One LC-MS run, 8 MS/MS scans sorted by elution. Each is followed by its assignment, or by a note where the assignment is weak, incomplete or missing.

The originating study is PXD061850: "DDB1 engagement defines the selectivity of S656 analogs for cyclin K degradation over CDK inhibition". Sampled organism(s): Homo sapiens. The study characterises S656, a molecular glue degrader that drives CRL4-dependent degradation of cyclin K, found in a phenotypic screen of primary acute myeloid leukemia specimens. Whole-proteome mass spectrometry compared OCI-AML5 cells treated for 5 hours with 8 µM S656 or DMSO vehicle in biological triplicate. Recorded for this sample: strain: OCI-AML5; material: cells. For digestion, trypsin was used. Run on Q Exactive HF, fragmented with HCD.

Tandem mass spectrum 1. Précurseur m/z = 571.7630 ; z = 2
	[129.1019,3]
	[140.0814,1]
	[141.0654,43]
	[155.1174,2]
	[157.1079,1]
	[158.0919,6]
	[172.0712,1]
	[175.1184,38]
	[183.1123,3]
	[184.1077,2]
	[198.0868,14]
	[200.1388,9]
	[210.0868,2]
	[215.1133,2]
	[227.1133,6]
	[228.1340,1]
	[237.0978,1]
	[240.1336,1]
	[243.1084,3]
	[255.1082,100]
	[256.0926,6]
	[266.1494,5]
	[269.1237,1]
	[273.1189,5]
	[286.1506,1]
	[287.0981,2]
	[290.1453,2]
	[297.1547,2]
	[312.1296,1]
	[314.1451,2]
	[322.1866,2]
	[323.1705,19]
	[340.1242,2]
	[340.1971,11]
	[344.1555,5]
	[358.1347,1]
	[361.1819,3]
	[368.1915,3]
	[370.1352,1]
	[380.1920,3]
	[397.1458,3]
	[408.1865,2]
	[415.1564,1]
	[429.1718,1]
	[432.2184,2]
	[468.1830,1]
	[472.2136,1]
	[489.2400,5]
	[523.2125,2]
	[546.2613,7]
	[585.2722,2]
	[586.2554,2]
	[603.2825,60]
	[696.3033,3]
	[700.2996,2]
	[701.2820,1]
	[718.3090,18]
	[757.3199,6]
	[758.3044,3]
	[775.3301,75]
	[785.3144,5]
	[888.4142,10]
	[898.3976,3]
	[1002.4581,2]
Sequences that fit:
* [Delta:H(2)C(2)]-GGNIGDGGGAADR (fairly high, 85%)
* anything else (very low, 15%)
Calculated mass: 1141.5112 Da
Error: +0.2 ppm
Bonds covered: 11 of 12
Ions assigned:
b2	141.0654
y1-H2O	157.1079
y1-NH3	158.0919
internal GN	172.0712
y1	175.1184
internal NI-CO	200.1388
a3	227.1133
internal NI	228.1340
b3-H2O	237.0978
internal GGGA	243.1084
b3	255.1082
y2-NH3	273.1189
internal GDGG	287.0981
y2	290.1453
a4	340.1971
y3-NH3	344.1555
y3	361.1819
b4	368.1915
b5-NH3	408.1865
y4	432.2184
y5-NH3	472.2136
y5	489.2400
b6-NH3	523.2125
y6	546.2613
y7-H2O	585.2722
y7-NH3	586.2554
y7	603.2825
y8-H2O	700.2996
y8-NH3	701.2820
y8	718.3090
y9-H2O	757.3199
y9-NH3	758.3044
y9	775.3301
y10	888.4142
y11	1002.4581

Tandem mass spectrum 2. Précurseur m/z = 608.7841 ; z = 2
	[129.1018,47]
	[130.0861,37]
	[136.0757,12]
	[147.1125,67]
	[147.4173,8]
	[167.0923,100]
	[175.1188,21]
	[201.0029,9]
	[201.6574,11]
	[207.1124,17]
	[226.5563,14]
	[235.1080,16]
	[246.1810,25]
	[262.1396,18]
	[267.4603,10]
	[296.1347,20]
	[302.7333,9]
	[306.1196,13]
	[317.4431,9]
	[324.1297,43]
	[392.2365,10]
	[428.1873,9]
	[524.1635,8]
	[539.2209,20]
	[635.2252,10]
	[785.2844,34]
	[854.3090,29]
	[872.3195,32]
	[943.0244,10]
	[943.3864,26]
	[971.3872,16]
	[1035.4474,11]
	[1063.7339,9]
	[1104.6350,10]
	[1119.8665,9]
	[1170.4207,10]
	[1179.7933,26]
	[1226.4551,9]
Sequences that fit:
* [Carbamidomethyl]-HESQMDSVVK (low, 50%)
* H[Carbamidomethyl]ESQMDSVVK (very low, 20%)
* anything else (very low, 30%)
Too few site-determining ions to place the modification firmly.
Ions assigned, assuming the first:
y1-H2O	129.1018
y1-NH3	130.0861
y1	147.1125
a1	167.0923
y2	246.1810
a2	296.1347
b2-H2O	306.1196
b2	324.1297
b4	539.2209
b6	785.2844
b7-H2O	854.3090
b7	872.3195
a8	943.3864
b8	971.3872

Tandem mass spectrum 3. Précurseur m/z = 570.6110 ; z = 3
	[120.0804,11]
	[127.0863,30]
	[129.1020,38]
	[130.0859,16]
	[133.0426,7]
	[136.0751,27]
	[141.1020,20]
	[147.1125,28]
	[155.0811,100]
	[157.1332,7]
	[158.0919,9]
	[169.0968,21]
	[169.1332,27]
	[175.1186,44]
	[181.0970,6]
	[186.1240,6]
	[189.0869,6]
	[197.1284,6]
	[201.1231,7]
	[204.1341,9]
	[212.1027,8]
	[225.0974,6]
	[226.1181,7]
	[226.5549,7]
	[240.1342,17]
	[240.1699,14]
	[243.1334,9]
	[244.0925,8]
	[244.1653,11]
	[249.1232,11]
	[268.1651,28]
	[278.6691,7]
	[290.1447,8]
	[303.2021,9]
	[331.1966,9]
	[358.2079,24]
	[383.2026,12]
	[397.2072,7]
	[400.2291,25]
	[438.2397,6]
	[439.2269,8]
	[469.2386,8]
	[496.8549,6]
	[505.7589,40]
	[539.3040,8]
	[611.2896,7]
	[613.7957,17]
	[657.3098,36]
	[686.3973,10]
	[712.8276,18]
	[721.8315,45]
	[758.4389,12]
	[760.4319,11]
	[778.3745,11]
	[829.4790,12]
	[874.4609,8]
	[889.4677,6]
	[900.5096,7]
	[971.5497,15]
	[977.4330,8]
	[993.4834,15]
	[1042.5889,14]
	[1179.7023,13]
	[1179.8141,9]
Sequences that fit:
* [Delta:H(2)C(2)]-AGLESSEGGGGPERPGAR (low, 40%)
* anything else (low, 60%)
Ions assigned:
a2	127.0863
b2	155.0811
y1-NH3	158.0919
y1	175.1186
internal GGP	212.1027
internal PGA	226.1181
a3	240.1699
internal LE	243.1334
internal EGG	244.0925
b3	268.1651
y5++	278.6691
y4-NH3	383.2026
b4	397.2072
y4	400.2291
y11++	505.7589
y5-NH3	539.3040
y13++	613.7957
y14++	657.3098
y15-H2O++	712.8276
y15++	721.8315
y16++	778.3745
y11-NH3	993.4834

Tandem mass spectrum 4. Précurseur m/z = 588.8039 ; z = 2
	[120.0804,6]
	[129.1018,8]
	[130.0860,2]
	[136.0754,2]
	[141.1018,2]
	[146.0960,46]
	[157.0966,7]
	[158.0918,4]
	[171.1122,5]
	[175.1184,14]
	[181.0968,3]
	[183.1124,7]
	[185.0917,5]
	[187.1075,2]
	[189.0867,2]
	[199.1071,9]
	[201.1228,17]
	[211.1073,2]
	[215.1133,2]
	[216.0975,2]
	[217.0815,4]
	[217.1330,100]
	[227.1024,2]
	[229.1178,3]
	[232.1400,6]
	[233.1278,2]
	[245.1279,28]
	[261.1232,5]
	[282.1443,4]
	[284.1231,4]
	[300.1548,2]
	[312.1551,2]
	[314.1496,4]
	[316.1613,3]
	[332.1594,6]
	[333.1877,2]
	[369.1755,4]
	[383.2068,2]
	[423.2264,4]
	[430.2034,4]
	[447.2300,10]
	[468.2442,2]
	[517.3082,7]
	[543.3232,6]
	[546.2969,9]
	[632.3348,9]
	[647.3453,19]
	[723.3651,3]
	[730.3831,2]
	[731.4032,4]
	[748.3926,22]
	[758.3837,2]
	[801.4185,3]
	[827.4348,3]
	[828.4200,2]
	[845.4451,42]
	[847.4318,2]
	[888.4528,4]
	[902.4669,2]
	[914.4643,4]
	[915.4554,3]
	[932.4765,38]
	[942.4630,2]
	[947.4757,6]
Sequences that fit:
* [Delta:H(2)C(2)]-AFSPTTVNTGR (medium, 75%)
* anything else (very low, 25%)
Ions assigned:
F immonium	120.0804
internal SP-CO	157.0966
y1-NH3	158.0918
internal PT-CO	171.1122
y1	175.1184
internal PT-H2O	181.0968
internal TV-H2O	183.1124
internal SP	185.0917
internal PT	199.1071
internal TV	201.1228
y2-NH3	215.1133
internal NT	216.0975
a2	217.1330
y2	232.1400
b2	245.1279
internal PTT-H2O	282.1443
internal PTT	300.1548
b3-H2O	314.1496
y3-NH3	316.1613
b3	332.1594
y3	333.1877
y8++	423.2264
y4-NH3	430.2034
y4	447.2300
y5	546.2969
y6	647.3453
y7	748.3926
y8-H2O	827.4348
y8-NH3	828.4200
y8	845.4451
y9-H2O	914.4643
y9-NH3	915.4554
y9	932.4765

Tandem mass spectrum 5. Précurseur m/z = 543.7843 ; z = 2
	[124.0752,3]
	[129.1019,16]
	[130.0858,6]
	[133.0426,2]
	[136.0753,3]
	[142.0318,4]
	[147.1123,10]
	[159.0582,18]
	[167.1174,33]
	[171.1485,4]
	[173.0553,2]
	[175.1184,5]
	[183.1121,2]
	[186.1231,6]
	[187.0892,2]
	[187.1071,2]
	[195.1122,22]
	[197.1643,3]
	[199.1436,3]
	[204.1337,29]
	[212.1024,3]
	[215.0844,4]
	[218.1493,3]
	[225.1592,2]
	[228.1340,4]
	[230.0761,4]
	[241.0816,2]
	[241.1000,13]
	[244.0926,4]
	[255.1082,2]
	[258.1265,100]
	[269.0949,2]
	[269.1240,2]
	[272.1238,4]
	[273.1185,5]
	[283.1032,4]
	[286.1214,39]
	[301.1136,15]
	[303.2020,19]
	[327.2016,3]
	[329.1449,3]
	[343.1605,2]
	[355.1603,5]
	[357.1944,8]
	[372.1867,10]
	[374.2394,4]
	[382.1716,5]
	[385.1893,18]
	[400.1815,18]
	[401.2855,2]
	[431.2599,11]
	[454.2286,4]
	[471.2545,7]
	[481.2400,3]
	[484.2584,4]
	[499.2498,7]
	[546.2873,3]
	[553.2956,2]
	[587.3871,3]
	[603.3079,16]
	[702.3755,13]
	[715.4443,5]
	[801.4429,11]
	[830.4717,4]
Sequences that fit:
* [Delta:H(2)C(2)]-C[Carbamidomethyl]VVVGDGAVGK (fairly high, 85%)
* anything else (very low, 15%)
Calculated mass: 1085.5539 Da
Error: +0.1 ppm
Bonds covered: 9 of 10
Ions assigned:
y1-H2O	129.1019
y1-NH3	130.0858
C(cam) immonium	133.0426
y1	147.1123
a1	159.0582
internal VV-CO	171.1485
internal GD	173.0553
y2-H2O	186.1231
y2-NH3	187.1071
internal VV	199.1436
y2	204.1337
internal GAV	228.1340
internal GDG	230.0761
internal DGA	244.0926
a2	258.1265
internal VGD	272.1238
b2	286.1214
internal GDGA	301.1136
y3	303.2020
internal VGDG	329.1449
internal DGAV	343.1605
a3	357.1944
y4	374.2394
b3	385.1893
y5	431.2599
b4	484.2584
y6	546.2873
y7	603.3079
y8	702.3755
y9	801.4429

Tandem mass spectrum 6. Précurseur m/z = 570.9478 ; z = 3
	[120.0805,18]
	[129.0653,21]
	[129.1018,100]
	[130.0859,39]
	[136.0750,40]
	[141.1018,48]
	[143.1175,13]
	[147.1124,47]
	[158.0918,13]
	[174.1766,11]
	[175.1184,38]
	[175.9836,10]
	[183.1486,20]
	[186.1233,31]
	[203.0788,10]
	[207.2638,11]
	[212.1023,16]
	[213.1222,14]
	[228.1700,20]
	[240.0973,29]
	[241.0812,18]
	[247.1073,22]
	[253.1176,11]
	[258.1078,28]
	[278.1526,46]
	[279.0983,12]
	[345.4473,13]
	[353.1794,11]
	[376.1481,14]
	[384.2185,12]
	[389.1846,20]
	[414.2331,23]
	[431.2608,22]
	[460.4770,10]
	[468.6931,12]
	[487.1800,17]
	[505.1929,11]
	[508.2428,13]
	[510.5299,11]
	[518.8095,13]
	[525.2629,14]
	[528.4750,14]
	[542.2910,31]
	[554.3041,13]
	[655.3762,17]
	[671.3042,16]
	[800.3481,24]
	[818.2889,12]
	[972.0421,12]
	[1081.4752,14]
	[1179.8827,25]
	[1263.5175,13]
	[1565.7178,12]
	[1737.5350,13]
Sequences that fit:
* [Carbamidomethyl]-KVEQLQQEYTEMK (very low, 35%)
* anything else (medium, 65%)
Ions assigned:
y1-H2O	129.1018
y1-NH3	130.0859
Y immonium	136.0750
y1	147.1124
b1	186.1233
y2	278.1526
y3-H2O	389.1846
b3	414.2331
y4	508.2428
b4-NH3	525.2629
b4	542.2910
b5	655.3762
y5	671.3042
y6	800.3481

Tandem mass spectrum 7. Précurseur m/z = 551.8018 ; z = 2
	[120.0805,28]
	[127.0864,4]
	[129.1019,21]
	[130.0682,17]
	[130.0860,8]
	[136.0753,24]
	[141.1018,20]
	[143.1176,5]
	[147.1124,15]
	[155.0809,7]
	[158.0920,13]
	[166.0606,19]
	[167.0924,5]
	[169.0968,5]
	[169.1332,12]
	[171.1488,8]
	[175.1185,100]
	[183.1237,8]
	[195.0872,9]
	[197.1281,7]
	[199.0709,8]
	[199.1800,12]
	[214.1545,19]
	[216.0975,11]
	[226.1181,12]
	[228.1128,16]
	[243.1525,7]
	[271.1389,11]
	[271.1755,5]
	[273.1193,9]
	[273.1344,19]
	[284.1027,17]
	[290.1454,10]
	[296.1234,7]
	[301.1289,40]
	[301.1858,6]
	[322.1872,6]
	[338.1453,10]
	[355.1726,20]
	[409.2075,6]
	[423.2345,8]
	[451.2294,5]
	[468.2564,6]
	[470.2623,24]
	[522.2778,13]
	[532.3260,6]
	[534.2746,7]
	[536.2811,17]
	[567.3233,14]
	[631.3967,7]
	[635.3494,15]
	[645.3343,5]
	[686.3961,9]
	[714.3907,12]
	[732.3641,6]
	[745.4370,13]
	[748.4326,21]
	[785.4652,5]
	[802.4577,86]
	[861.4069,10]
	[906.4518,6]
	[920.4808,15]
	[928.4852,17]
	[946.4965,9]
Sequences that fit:
* [Delta:H(2)C(2)]-RGDIVFVDR (fairly high, 90%)
Calculated mass: 1101.5931 Da
Error: -3.7 ppm
Bonds covered: 7 of 8
Ions assigned:
F immonium	120.0805
y1-NH3	158.0920
y1	175.1185
b1	183.1237
b4-NH3++	226.1181
y2-NH3	273.1193
y2	290.1454
b3-NH3	338.1453
b3	355.1726
b4-NH3	451.2294
b4	468.2564
y4	536.2811
b5	567.3233
y5	635.3494
a6	686.3961
b6	714.3907
y6	748.4326
y8	920.4808
b8	928.4852

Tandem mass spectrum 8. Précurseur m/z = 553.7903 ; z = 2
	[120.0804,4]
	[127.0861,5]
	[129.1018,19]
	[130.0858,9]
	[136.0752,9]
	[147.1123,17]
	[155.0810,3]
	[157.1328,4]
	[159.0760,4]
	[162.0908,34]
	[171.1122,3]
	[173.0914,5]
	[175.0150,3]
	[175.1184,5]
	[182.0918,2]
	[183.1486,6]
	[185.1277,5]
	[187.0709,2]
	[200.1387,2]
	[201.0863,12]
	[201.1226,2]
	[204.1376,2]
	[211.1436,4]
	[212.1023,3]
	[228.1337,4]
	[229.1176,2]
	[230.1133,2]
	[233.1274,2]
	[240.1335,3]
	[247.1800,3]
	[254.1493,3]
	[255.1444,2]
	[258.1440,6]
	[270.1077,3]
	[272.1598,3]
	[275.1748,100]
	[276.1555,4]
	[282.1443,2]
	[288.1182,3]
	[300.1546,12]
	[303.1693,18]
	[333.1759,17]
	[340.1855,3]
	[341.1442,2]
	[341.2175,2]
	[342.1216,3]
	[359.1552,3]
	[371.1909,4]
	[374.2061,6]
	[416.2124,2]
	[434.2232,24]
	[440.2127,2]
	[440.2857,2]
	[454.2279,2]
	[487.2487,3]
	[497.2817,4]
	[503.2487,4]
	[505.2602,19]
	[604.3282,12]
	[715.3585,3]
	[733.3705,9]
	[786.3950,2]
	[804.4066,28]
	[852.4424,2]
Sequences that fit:
* [Delta:H(2)C(2)]-YLAEVATGEK (fairly high, 85%)
* anything else (very low, 15%)
Calculated mass: 1105.5655 Da
Error: +0.5 ppm
Bonds covered: 8 of 9
Ions assigned:
y1-H2O	129.1018
y1-NH3	130.0858
Y immonium	136.0752
y1	147.1123
internal AT-H2O	155.0810
internal LA-CO	157.1328
internal TG	159.0760
a1	162.0908
internal VA	171.1122
internal AT	173.0914
internal LA	185.1277
internal GE	187.0709
internal AE	201.0863
internal EV-CO	201.1226
internal ATG-H2O	212.1023
internal EV	229.1176
internal ATG	230.1133
internal VAT-H2O	254.1493
y2-H2O	258.1440
internal TGE-H2O	270.1077
internal VAT	272.1598
a2	275.1748
y2	276.1555
internal AEV-H2O	282.1443
internal TGE	288.1182
internal AEV	300.1546
b2	303.1693
y3	333.1759
internal ATGE	359.1552
internal AEVA	371.1909
b3	374.2061
y4-H2O	416.2124
y4	434.2232
y5-H2O	487.2487
b4	503.2487
y5	505.2602
y6	604.3282
y7-H2O	715.3585
y7	733.3705
y8-H2O	786.3950
y8	804.4066